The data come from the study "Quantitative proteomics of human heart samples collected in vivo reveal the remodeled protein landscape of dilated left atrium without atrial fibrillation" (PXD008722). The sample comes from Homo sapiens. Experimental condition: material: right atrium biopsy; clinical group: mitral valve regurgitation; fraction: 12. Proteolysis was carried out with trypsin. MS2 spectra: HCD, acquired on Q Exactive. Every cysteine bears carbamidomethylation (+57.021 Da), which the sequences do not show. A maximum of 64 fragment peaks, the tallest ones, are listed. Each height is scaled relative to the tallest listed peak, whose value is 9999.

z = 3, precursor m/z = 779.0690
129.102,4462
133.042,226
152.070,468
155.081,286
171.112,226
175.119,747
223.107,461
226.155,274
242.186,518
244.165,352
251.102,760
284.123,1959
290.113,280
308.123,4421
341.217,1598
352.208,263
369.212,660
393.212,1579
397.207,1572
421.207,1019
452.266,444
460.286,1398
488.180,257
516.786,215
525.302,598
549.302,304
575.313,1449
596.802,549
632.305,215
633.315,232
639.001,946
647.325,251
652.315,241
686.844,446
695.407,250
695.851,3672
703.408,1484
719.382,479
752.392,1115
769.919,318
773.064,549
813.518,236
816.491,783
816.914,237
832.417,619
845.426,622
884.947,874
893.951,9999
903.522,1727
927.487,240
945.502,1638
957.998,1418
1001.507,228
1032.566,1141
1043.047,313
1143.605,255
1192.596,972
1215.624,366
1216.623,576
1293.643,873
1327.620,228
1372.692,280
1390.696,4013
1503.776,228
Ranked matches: no reliable match
Observed mass: 2334.185 Da